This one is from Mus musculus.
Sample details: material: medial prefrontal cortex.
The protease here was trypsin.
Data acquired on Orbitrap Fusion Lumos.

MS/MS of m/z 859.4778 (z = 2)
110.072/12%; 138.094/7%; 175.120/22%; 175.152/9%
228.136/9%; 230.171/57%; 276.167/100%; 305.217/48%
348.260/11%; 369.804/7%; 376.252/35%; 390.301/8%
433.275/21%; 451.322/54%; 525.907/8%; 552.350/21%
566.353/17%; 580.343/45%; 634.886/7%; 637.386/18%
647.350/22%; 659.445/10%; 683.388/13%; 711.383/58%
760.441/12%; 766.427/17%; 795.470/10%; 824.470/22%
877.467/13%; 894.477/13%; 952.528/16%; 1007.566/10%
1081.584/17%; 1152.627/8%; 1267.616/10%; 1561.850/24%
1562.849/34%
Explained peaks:
y1 +K[TMTpro] 451.32
y2 +D 566.35
y3 +A 637.39
y4 +E 766.43
y6 +LQ 1007.57
b1 +[TMTpro]-A 376.25
b2 +G 433.28
b3 +F 580.34
b4 +M 711.38
b5 +L 824.47
b6 +Q 952.53
y5-NH3 877.47
a1 348.26
a3 552.35
a4 683.39
whole tag 305.22
Assignment: [TMTpro]-AGFMLQEADK[TMTpro]
Estimated probability: 0.99
PTMs: a TMTpro tag on the N-terminus and a TMTpro tag on K10 | Chemical formula: C64[13C]14H126N14[15N]4O22S | Mass error: +2.6 ppm | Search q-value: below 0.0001 | Protein match: Plastin-1 (Pls1, Q3V0K9) | Taxon: Mus musculus | Neutral mass: 1716.941 Da | Stretches of unproven order: none